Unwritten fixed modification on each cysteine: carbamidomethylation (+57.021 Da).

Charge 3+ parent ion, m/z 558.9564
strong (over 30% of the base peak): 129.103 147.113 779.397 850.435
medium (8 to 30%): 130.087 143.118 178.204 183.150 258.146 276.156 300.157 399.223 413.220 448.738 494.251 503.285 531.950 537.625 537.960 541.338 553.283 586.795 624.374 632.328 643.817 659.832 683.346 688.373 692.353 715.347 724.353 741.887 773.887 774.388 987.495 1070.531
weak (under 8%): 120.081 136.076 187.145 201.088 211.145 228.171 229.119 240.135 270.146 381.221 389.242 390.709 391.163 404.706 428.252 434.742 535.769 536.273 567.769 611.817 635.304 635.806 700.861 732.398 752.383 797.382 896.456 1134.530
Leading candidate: KVEAIM[+15.9949]HAFENLEK
How sure: 0.99
Molecular formula: C74H119N19O23S
Calculated monoisotopic mass: 1673.8447 Da
Bonds covered: 13 of 13
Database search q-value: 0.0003
Measured neutral mass: 1673.847 Da
What each peak is: immonium F 120.08; y1-18 129.10; y1-17 130.09; y1 147.11; EA internal 201.09; b2-17 211.15; b2 228.17; VE internal 229.12; y2-18 258.15; y2 276.16; VEA internal 300.16; y3 389.24; FEN internal 391.16; b7-17^2 404.71; b7^2 413.22; b4 428.25; b8^2 448.74; y8^2 494.25; y4 503.29; y9-64^2 535.77; y9-64^2 13C 536.27; parent-64^3 537.63; parent-64^3 13C 537.96; b5 541.34; parent-17^3 553.28; y9^2 567.77; b10^2 586.80; b6-64 624.37; y5 632.33; b11-17^2 635.30; b11-17^2 13C 635.81; b11^2 643.82; y11^2 659.83; b6 688.37; y12-64^2 692.35; y12-18^2 715.35; y12^2 724.35; y13-64^2 741.89; y13^2 773.89; y13^2 13C 774.39; y6 779.40; y7 850.44; y8 987.50; y9-64 1070.53; y9 1134.53

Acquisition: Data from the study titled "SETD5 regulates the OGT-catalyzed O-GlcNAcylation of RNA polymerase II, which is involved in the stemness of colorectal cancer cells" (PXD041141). Material from Homo sapiens was analysed. Sample details: material: cells; genotype: overexpression of Flag-tagged SETD5 and OGT; treatment: Thiamet-G (OGA inhibitor); extract: anti-FLAG immunoprecipitation, SETD5 gel band in-gel tryptic digest. Cleaved with trypsin. The mass spectrometer used was Orbitrap Fusion Lumos, with HCD as the fragmentation method.